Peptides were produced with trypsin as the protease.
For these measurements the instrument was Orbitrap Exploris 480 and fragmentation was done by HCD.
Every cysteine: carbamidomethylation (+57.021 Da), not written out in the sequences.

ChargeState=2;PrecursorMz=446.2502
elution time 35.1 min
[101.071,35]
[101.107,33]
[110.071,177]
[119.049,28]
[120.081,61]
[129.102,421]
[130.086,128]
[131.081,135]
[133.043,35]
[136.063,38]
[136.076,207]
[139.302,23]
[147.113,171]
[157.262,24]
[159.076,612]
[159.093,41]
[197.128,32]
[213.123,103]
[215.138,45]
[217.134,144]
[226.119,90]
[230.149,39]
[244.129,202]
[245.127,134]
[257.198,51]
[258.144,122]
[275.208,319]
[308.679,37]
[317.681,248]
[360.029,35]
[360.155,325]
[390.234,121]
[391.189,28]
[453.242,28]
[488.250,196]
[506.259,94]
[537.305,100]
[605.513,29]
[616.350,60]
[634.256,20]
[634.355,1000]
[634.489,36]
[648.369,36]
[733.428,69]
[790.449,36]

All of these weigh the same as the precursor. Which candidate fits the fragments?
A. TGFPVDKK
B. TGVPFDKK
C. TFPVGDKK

B, that is, TGVPFDKK.

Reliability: 0.99
Marked peaks: imm(K) (101.107), imm(F) (120.081), y1-H2O (129.102), y1-NH3 (130.086), a2 (131.081), y1 (147.113), b2 (159.076), int VP (197.128), int PF-CO (217.134), a3 (230.149), int DK (244.129), int PF (245.127), y2-H2O (257.198), b3 (258.144), y2 (275.208), y5-H2O²⁺ (308.679), y5²⁺ (317.681), int PFD (360.155), y3 (390.234), int PFDK (488.250), y4 (537.305), y5-H2O (616.350), y5 (634.355), y6 (733.428), y7 (790.449)